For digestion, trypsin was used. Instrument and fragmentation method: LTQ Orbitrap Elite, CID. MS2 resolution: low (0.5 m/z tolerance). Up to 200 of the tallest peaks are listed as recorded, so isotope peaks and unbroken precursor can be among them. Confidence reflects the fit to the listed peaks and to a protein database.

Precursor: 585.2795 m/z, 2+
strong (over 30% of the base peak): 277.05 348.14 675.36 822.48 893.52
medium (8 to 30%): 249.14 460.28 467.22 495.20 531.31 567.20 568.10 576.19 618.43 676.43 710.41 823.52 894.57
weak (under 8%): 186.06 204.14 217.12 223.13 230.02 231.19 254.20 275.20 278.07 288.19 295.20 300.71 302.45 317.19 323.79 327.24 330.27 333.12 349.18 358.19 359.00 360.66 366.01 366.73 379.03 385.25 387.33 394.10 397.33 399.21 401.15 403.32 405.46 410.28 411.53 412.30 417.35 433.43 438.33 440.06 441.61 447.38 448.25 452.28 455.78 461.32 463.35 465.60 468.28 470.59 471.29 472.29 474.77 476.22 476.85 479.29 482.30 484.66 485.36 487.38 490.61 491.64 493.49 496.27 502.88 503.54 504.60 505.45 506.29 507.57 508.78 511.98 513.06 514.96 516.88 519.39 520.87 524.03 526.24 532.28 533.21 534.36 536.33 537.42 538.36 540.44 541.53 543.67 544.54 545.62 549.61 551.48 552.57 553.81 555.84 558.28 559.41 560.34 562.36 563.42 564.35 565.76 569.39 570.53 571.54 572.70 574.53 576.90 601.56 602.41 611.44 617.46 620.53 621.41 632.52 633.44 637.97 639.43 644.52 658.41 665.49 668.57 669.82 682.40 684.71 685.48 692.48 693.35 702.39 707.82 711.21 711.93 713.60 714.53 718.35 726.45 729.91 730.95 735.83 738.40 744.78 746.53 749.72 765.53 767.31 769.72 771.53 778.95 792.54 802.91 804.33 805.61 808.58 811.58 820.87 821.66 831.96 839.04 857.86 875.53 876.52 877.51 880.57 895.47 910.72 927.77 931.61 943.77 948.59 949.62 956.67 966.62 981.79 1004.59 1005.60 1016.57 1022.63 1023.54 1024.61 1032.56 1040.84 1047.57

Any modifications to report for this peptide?
No.

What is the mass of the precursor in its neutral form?
Subtract 1.00728 from the m/z and multiply the result by 2: 1168.544 Da.

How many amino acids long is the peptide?
It contains 12 residues.

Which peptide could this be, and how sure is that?
FEAFGSAGQAGK
Est. probability: 0.90
Competing matches: n/a

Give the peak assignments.
275.20 is y3, 403.32 is y4, 460.28 is y5, 531.31 is y6, 618.43 is y7, 675.36 is y8, 822.48 is y9, 893.52 is y10, 1022.63 is y11, 277.05 is b2, 348.14 is b3, 495.20 is b4, 639.43 is b6, 710.41 is b7, 895.47 is b9, 966.62 is b10, 658.41 is y8-NH3, 875.53 is y10-H2O, 534.36 is b5-H2O, 621.41 is b6-H2O, 249.14 is a2, 467.22 is a4, 576.19 is p-H2O^2, 461.32 is y5 13C, 496.27 is b4 13C, 532.28 is y6 13C, 676.43 is y8 13C, 823.52 is y9 13C, 894.57 is y10 13C

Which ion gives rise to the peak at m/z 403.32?
What appears at m/z 403.32 is y4, namely the last 4 residues (QAGK), charge 1+.

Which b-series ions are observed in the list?
b2, b3, b4, b6, b7, b9 and b10.

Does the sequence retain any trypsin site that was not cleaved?
No missed cleavages.

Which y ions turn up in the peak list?
y3, y4, y5, y6, y7, y8, y9, y10 and y11.